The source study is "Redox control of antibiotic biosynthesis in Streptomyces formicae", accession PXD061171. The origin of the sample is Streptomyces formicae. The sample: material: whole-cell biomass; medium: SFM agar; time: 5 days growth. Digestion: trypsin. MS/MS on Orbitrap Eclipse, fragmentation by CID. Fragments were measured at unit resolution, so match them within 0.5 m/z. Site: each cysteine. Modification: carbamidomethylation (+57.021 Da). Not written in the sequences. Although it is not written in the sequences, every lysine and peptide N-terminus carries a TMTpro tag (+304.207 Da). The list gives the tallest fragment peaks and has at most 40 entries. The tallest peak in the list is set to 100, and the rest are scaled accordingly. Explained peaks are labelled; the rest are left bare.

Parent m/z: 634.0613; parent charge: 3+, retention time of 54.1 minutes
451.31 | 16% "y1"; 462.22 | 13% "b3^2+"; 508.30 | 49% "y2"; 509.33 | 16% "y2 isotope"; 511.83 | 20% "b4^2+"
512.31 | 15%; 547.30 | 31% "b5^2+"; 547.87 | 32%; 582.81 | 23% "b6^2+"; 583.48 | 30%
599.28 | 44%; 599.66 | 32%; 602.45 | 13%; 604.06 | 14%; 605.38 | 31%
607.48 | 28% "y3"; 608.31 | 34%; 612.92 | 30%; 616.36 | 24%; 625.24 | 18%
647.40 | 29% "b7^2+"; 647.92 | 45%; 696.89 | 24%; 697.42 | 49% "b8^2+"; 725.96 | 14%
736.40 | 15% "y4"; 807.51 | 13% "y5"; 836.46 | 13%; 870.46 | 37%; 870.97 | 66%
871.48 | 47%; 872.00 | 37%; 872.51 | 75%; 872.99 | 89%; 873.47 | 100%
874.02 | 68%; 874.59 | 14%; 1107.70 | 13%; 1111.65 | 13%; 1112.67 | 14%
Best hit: GKEVAAEVGK
How sure: 99%
PTMs: only the fixed ones; Theoretical neutral mass: 1899.1611 Da; Matched intensity: 23%; Backbone bonds with an ion: 7 of 9; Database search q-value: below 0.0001; Protein: Low molecular weight antigen MTB12-like C-terminal domain-containing protein (KY5_1647c, A0A291Q5A2); Residues: 150-159; Taxon: Streptomyces formicae